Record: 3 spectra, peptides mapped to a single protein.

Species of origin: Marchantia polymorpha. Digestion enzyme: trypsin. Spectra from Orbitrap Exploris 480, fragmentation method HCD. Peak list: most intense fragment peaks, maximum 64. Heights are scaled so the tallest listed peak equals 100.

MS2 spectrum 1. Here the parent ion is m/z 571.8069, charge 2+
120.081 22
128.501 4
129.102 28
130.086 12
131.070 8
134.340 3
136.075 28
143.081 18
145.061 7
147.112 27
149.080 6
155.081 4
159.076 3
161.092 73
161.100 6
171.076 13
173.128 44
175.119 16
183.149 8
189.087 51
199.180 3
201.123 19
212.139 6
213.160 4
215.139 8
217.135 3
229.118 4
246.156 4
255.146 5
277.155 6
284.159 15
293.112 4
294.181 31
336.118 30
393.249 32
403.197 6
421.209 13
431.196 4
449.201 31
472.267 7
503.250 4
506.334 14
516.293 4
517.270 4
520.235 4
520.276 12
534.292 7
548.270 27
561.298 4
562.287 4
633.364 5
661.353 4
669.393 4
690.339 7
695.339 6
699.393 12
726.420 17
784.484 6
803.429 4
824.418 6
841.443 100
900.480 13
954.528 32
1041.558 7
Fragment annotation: 120.081 -> imm F, 129.102 -> y1-H2O+, 130.086 -> y1-NH3+, 136.075 -> imm Y, 147.112 -> y1+, 161.092 -> a2+, 171.076 -> b2-H2O+, 173.128 -> int SL-CO, 189.087 -> b2+, 201.123 -> int SL, 213.160 -> int IV, 229.118 -> int LN(+0.98), 277.155 -> y2-NH3+, 284.159 -> b3-H2O+, 294.181 -> y2+, 336.118 -> int N(+0.98)GY, 393.249 -> y3+, 449.201 -> int LN(+0.98)GY, 506.334 -> y4+, 669.393 -> y5+, 726.420 -> y6+, 824.418 -> y7-NH3+, 841.443 -> y7+, 954.528 -> y8+, 1041.558 -> y9+
Best match: TSLN(+0.98)GYIVFK
Confidence in the match: 99%
Could also be: none close

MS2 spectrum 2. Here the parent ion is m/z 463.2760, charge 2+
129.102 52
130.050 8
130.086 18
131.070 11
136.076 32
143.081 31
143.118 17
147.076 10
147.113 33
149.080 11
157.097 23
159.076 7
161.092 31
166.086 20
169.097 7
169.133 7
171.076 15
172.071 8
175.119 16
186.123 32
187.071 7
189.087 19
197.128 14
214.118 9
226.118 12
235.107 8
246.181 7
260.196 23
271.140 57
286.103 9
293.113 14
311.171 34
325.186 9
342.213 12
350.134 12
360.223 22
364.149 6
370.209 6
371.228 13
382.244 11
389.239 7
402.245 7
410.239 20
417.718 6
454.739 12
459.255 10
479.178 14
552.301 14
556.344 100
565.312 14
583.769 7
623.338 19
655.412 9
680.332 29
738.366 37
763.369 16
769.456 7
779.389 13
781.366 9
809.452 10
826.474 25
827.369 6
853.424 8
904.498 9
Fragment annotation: 129.102 -> a2+, 130.086 -> y1-NH3+, 147.113 -> y1+, 157.097 -> b2+, 246.181 -> y2+, 271.140 -> b3+, 311.171 -> int NVP, 342.213 -> y3-H2O+, 360.223 -> y3+, 370.209 -> b4+, 410.239 -> int NVPV, 556.344 -> y5+, 655.412 -> y6+, 769.456 -> y7+, 809.452 -> y8-NH3+, 826.474 -> y8+
Best match: VGNVPVNVK
Confidence in the match: 99%
Could also be: none close

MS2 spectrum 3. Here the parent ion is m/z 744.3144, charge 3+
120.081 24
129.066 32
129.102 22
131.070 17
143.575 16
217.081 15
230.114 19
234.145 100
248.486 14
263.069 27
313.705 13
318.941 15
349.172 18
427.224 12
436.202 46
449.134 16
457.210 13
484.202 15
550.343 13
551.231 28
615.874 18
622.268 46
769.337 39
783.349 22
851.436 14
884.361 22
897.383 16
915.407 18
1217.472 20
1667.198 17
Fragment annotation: 120.081 -> imm F, 129.066 -> b2+, 129.102 -> y1-H2O+, 217.081 -> int TD, 230.114 -> b3+, 234.145 -> y2+, 263.069 -> int DM(+15.99), 349.172 -> y3+, 436.202 -> y4+, 449.134 -> int ADM(+15.99)D, 551.231 -> y5+, 622.268 -> y6+, 769.337 -> y7+, 783.349 -> b8-H2O+, 884.361 -> y8+, 915.407 -> b10+, 1217.472 -> y11+
Best match: GATDLEDVGGVADM(+15.99)DFADSN(+0.98)SK
Confidence in the match: 99%
Could also be: none close

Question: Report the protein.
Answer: RRM domain-containing protein (AXG93_203s1170, A0A176VK52).

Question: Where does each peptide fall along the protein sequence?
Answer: GATDLEDVGGVADMDFADSNSK (331-352), VGNVPVNVK (393-401), TSLNGYIVFK (446-455).

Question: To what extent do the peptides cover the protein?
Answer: They cover 41 of 697 residues (6%).